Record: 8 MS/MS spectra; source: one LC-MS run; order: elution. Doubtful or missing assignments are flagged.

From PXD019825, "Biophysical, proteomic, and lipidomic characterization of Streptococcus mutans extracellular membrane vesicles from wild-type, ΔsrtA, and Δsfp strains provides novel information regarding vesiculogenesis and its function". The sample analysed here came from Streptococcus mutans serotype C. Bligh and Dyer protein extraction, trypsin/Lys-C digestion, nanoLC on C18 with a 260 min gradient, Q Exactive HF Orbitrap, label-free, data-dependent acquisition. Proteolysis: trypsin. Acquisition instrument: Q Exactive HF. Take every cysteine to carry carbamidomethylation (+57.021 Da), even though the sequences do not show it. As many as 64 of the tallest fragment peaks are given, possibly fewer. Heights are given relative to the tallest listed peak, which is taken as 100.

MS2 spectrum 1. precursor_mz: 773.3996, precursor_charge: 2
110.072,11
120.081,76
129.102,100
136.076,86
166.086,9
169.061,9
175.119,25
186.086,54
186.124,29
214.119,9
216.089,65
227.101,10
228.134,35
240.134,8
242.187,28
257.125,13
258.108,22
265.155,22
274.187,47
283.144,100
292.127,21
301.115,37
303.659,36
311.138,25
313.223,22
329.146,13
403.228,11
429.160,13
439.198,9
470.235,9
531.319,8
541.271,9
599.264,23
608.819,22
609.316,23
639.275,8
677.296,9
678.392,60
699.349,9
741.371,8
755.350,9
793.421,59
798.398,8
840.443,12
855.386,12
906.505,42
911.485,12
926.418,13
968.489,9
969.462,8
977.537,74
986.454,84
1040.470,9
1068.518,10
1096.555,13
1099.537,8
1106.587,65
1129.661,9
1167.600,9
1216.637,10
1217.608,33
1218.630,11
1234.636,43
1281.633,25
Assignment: IKAPESDVAGQANVF (confidence 98%)
Marked peaks: F immonium = 120.081; y1 = 166.086; b2 = 242.187; y2 = 265.155; b3 = 313.223; b6-NH3 = 609.316; b7 = 741.371; b8 = 840.443; b9 = 911.485; b10 = 968.489; b11 = 1096.555; b12 = 1167.600; b13 = 1281.633
Probably co-isolated: FYQEALDFKEVR (2+), giving y1 = 175.119; y2 = 274.187; b2 = 311.138; y3 = 403.228; b3 = 439.198; b5 = 639.275; y5 = 678.392; y6 = 793.421; y7 = 906.505; y8 = 977.537; y9 = 1106.587; y10 = 1234.636

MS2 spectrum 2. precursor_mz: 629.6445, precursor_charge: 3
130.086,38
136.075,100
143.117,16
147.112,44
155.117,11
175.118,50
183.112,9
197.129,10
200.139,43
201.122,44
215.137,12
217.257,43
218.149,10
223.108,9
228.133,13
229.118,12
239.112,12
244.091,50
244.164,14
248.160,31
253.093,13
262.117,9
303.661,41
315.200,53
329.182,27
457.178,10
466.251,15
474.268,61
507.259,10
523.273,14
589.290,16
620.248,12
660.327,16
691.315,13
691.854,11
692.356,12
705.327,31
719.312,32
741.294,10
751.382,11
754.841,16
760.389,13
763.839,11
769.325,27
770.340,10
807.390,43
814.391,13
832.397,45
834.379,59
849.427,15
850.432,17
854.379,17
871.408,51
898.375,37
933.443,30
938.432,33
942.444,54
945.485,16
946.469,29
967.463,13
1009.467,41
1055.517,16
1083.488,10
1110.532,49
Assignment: YGFHDVILAGGSEASITK + a sodium ion in place of a proton (+21.982 Da) (site open) (confidence 90%)
Marked peaks: y1-NH3 = 130.086; Y immonium = 136.075; y1 = 147.112; y2 = 248.160; internal-GFHD = 457.178; y15+++ = 507.259; b5 = 620.248; a6 = 691.315; y14++ = 691.854; y14++ 13C = 692.356; b6 = 719.312; y15-H2O++ = 751.382; b15-H2O++ = 754.841; y15++ = 760.389; b15++ = 763.839; y8 = 814.391; b7 = 832.397; y9-NH3 = 854.379; y9 = 871.408; y10 = 942.444; b8 = 945.485; y11 = 1055.517

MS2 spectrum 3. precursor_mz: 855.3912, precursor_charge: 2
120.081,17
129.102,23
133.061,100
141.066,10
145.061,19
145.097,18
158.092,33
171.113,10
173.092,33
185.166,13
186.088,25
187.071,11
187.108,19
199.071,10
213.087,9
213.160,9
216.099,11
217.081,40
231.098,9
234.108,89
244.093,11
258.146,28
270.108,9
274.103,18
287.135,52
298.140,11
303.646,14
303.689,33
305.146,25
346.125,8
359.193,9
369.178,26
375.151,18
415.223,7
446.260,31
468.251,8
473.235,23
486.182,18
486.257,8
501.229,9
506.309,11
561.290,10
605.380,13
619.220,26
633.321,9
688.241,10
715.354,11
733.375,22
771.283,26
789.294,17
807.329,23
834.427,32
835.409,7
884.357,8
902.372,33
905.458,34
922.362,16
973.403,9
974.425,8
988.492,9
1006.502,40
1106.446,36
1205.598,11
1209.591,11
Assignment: SGETEDSTIADISVATN (confidence 99%)
Marked peaks: y1 = 133.061; b2 = 145.061; internal-AT-CO = 145.097; internal-VA = 171.113; internal-AT = 173.092; internal-GE = 187.071; internal-SV = 187.108; internal-ET-H2O = 213.087; y2-H2O = 216.099; y2-NH3 = 217.081; internal-ET = 231.098; y2 = 234.108; internal-SVA = 258.146; b3 = 274.103; y3-H2O = 287.135; y3 = 305.146; internal-TED = 346.125; internal-SVAT = 359.193; b4 = 375.151; y5-H2O = 473.235; b5-H2O = 486.182; b6 = 619.220; b7-H2O = 688.241; b8-H2O = 789.294; b9-H2O = 902.372; b10-H2O = 973.403; b11 = 1106.446

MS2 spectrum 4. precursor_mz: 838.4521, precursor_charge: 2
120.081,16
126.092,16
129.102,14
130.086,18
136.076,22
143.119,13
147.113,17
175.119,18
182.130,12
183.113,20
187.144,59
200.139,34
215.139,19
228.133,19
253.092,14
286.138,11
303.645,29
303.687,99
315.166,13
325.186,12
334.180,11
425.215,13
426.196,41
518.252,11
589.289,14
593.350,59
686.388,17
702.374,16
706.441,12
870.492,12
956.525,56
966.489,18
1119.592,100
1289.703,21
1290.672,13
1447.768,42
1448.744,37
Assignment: QVSAGIYSYLPLAHR as its M+1 isotope (confidence 99%)
Marked peaks: Y immonium = 136.076; y1 = 175.119; a2 = 200.139; b2 = 228.133; b3 = 315.166; b5-H2O = 425.215; b5-NH3 = 426.196; y5 = 593.350; y6 = 706.441; y8 = 956.525; y9 = 1119.592; y11 = 1289.703; y13 = 1447.768

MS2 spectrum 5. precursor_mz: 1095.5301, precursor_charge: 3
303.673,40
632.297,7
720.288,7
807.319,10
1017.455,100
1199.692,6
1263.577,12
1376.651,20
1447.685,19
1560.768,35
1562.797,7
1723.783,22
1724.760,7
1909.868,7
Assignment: AISEGYRDLEEIAIYGETQKPISPCGACR as its M+1 isotope (confidence 90%)
Marked peaks: b11++ = 632.297; y6 = 720.288; y7 = 807.319; y9 = 1017.455; b11 = 1263.577; b12 = 1376.651; b13 = 1447.685; b14 = 1560.768; y15 = 1723.783

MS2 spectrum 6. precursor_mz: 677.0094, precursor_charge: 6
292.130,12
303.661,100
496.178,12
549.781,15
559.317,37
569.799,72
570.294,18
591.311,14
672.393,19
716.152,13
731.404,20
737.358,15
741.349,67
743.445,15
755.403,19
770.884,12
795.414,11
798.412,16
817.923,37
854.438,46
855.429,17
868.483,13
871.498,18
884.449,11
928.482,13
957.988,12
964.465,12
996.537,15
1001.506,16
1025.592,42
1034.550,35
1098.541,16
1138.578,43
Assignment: FGVKEGIQLEKPIVEFYYKNDDLDDPFINDEHVK as its M+3 isotope (confidence 55%)
Marked peaks: internal-NDEH = 496.178; y9++ = 549.781; b7 = 731.404; y6 = 741.349; y7 = 854.438; y8 = 1001.506; y9 = 1098.541

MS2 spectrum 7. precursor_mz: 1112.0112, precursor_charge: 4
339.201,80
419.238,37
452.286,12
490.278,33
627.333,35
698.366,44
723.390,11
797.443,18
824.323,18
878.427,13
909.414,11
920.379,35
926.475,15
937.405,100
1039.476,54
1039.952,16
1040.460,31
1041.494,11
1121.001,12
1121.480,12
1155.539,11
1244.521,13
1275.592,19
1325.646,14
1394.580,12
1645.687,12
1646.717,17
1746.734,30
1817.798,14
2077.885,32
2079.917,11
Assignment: CKEENYLPLQIGVDGQLMDYPYATCCGLNDEVAHAFPR as its M+1 isotope (confidence 85%)
Marked peaks: internal-PLQ = 339.201; y3 = 419.238; internal-LPLQ = 452.286; y4 = 490.278; y5 = 627.333; y6 = 698.366; y7 = 797.443; b6 = 824.323; y16++ = 909.414; b7-NH3 = 920.379; y8 = 926.475; b7 = 937.405; y18++ = 1039.476; y9 = 1041.494; y19++ = 1121.001; y10 = 1155.539; b10 = 1275.592; y12 = 1325.646; y15 = 1746.734; y16 = 1817.798; y18 = 2077.885

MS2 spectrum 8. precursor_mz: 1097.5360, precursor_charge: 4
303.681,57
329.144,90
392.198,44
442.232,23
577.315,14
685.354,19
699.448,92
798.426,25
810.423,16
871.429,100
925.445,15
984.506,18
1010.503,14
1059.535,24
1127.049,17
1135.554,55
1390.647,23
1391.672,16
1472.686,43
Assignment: VNDLKDIFENSDYITIHVPLNDETKNTFNADSFALMNK as its M+1 isotope (confidence 85%)
Marked peaks: b3 = 329.144; y3 = 392.198; b4 = 442.232; b6 = 685.354; b7 = 798.426; y7 = 810.423; y8 = 925.445; y20-NH3++ = 1127.049; y20++ = 1135.554; b12 = 1390.647; y36+++ = 1391.672; y13 = 1472.686